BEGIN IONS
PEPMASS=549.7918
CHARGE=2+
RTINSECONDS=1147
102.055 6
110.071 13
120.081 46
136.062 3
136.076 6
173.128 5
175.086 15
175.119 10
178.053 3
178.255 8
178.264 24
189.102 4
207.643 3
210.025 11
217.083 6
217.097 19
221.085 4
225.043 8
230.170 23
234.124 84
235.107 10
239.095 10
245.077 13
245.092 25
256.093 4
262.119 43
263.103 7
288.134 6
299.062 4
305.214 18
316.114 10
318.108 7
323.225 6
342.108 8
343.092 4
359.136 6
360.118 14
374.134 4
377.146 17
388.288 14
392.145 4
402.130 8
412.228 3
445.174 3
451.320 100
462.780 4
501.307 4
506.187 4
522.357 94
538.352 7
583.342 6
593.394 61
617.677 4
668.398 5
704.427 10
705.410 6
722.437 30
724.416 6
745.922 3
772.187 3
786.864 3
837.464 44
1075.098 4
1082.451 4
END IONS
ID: NFDEAAK(tmtpro)
Probability correct: 98%
Competing matches: nothing close
Modifications: a TMTpro tag on K7
Precursor error: +1.2 ppm
Explained intensity: 70%
Bonds covered: 5 of 6
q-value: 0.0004
Protein: Cytochrome c oxidase assembly factor 7 (Coa7, Q921H9)
Position in protein: 50-56
Precursor neutral mass: 1097.569 Da
Residues the ladder does not order: N1-F2
Assigned peaks: 102.055 (imm(E)), 120.081 (imm(F)), 217.083 (DE-CO internal), 234.124 (a2), 235.107 (FD-CO internal), 245.077 (DE internal), 245.092 (b2-NH3), 262.119 (b2), 263.103 (FD internal), 305.214 (cleaved tag), 316.114 (DEA internal), 359.136 (b3-H2O), 360.118 (b3-NH3), 374.134 (FDE-H2O internal), 377.146 (b3), 392.145 (FDE internal), 451.320 (y1), 506.187 (b4), 522.357 (y2), 593.394 (y3), 704.427 (y4-H2O), 705.410 (y4-NH3), 722.437 (y4), 837.464 (y5)

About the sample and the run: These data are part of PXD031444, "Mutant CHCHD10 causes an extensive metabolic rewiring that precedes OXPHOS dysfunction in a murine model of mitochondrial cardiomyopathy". Sample organism: Mus musculus. Experimental condition: material: heart. Proteins were subjected to digestion with trypsin. The mass spectrometer used was Orbitrap Fusion Lumos, with HCD as the fragmentation method.